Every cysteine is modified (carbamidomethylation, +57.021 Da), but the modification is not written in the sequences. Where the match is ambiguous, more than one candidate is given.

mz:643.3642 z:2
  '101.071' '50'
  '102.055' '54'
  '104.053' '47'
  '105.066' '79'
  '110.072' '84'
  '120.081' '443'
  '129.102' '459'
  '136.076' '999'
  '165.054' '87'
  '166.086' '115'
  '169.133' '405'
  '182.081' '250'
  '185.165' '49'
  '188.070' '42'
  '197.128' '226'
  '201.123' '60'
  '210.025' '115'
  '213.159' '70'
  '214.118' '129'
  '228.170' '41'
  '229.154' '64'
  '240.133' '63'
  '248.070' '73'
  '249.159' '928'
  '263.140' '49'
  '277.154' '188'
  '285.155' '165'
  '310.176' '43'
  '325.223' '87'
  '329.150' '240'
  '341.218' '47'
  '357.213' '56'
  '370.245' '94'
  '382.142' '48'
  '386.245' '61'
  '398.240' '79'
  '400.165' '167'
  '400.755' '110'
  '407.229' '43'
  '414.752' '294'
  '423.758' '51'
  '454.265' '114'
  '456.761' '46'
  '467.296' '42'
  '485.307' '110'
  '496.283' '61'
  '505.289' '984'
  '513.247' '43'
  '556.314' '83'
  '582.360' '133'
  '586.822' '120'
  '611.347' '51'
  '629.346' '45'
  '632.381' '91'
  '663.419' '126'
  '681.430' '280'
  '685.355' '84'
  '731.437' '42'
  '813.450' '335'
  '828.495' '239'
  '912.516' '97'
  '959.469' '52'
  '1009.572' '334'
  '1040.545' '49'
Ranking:
#1 LYPVKEKVFY (secure, 99%)
Explained intensity: 65% | Taxon: Homo sapiens | Neutral mass: 1284.714 Da
Ion assignments:
| m/z | ion |
|---|---|
| 136.076 | imm(Y) |
| 505.289 | y8^2+ |
| 249.159 | a2 |
| 120.081 | imm(F) |
| 169.133 | int(PV-CO) |
| 813.450 | y6 |
| 1009.572 | y8 |
| 681.430 | int(PVKEKV) |
| 182.081 | y1 |
| 329.150 | y2 |
| 197.128 | int(PV) |
| 277.154 | b2 |
| 582.360 | int(PVKEK) |
| 586.822 | y9^2+ |
| 454.265 | int(PVKE) |
| 485.307 | int(VKEK) |
| 912.516 | y7 |
| 325.223 | int(PVK) |
| 685.355 | y5 |
| 556.314 | y4 |
| 496.283 | y8-H2O^2+ |
| 357.213 | int(VKE) |
| 102.055 | imm(E) |
| 456.761 | y7^2+ |
| 407.229 | y6^2+ |
| 228.170 | int(VK) |

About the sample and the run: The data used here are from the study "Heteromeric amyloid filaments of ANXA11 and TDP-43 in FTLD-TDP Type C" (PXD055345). The sample was obtained from Homo sapiens. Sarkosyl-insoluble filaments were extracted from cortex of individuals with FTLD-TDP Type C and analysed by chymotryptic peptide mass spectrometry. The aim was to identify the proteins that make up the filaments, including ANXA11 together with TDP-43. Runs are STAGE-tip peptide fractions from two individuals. Sample details: material: prefrontal cortex, sarkosyl-insoluble filament extract; clinical group: FTLD-TDP type C; extract: sarkosyl-insoluble, chymotrypsin digest; fraction: 2. The protein sample was treated with chymotrypsin for digestion. The fragmentation method was HCD, and the measurements were made on Q Exactive Plus.